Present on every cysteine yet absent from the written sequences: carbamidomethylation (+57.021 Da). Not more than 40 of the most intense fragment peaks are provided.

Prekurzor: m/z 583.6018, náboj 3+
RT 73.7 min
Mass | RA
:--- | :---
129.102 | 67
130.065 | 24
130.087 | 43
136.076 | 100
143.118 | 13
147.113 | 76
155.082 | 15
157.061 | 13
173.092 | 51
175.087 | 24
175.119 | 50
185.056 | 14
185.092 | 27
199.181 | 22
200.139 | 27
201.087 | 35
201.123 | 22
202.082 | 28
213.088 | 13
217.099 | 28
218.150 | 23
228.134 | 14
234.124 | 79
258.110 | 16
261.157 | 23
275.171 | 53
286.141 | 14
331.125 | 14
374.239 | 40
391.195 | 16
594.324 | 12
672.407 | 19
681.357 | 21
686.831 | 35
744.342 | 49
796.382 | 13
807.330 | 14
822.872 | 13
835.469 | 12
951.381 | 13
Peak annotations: 129.102 is y1-18; 130.087 is y1-17; 136.076 is immonium Y; 147.113 is y1; 200.139 is y2-18; 201.123 is y2-17; 218.150 is y2; 228.134 is int(VGA); 234.124 is a2; 275.171 is y3; 331.125 is int(ADSG); 374.239 is y4; 391.195 is int(YVGA); 594.324 is y6; 681.357 is y7; 686.831 is y13^2; 744.342 is y14^2; 796.382 is y8
Assignment: NFDSDRFADSGYVGAK [0.99]
Formula: C76H109N21O27
Calculated monoisotopic mass: 1747.7802 Da
Mass error: +1.9 ppm
Bonds covered: 9 of 15
From protein: RRP15-like protein (F53E10.6, P91318)
Position in protein: 146-161
Protein's organism: Caenorhabditis elegans
Precursor neutral mass: 1747.784 Da
Stretches of unproven order: N1-F2, S4-A8, G11-Y12

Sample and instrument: Species listed for the study: Caenorhabditis elegans and Homo sapiens. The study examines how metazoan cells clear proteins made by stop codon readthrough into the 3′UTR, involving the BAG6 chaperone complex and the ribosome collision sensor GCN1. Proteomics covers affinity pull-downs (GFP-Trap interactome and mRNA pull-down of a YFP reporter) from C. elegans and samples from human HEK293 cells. The digestion used trypsin. Instrument: Q Exactive HF (fragmentation by HCD).